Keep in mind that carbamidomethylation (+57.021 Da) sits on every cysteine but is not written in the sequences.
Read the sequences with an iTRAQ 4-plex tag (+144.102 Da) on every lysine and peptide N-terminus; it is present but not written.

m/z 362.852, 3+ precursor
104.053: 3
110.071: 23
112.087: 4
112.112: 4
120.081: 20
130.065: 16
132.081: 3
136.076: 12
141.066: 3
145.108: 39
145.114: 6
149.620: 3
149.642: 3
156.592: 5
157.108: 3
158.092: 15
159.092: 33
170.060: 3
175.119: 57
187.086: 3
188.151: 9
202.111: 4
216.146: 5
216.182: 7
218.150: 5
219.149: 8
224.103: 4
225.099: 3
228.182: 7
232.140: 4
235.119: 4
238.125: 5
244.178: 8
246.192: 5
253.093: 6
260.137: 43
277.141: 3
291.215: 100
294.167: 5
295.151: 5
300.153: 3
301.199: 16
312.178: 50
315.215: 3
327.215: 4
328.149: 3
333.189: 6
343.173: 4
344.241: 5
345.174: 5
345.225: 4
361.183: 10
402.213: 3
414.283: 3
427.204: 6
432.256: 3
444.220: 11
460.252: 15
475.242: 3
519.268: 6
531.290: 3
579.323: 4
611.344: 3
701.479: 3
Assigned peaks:
y1 +R 175.12
y2 +H 312.18
y2++ 156.59
y3 +D 427.20
b1 +D 260.14
b2 +T 361.18
y1-H2O 157.11
y1-NH3 158.09
y2-H2O 294.17
y2-NH3 295.15
b2-H2O 343.17
a1 232.14
a2 333.19
a3 519.27
Imm-H 110.07
Imm-R-NH3 112.09
Imm-W 159.09
whole tag 145.11
Call: DTWLDHR
ID confidence: 95%
Modified residues: only the fixed ones
Formula: C45[13C]3H71N14[15N]O14
Explained intensity: 47%
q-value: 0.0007
Source protein: Ribitol 5-phosphate transferase FKRP (Fkrp, Q8CG64)
Residues: 430-436
Precursor neutral mass: 1085.534 Da

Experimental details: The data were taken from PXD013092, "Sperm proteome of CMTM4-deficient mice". Sample source (organism): Mus musculus. Sample details: material: sperm; itraq mix: Cmtm4 knockout and wild type. Digestion was done with trypsin. For these measurements the instrument was Q Exactive.